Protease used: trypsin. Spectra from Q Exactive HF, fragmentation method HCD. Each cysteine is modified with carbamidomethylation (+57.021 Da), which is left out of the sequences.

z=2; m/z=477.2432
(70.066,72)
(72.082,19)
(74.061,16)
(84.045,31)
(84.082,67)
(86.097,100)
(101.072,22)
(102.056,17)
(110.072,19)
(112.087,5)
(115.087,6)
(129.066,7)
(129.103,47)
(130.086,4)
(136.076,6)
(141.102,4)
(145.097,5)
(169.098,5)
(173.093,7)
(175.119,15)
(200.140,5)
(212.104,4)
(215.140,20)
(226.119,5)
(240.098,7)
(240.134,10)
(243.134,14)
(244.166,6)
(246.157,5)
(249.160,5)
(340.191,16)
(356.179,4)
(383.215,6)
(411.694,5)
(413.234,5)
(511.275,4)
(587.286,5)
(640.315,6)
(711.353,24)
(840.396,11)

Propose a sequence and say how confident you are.
IEAEQHAR [confident]

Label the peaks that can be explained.
imm(L/I) at 86.097 | imm(E-H2O) at 84.045 | y6 at 711.353 | imm(Q) at 101.072 | a2 at 215.140 | imm(H) at 110.072 | imm(E) at 102.056 | y1 at 175.119 | b2 at 243.134 | y7 at 840.396 | y5 at 640.315 | y3 at 383.215 | imm(R-NH3) at 112.087 | y7-H2O^2 at 411.694 | y2 at 246.157 | y6^2 at 356.179 | y4 at 511.275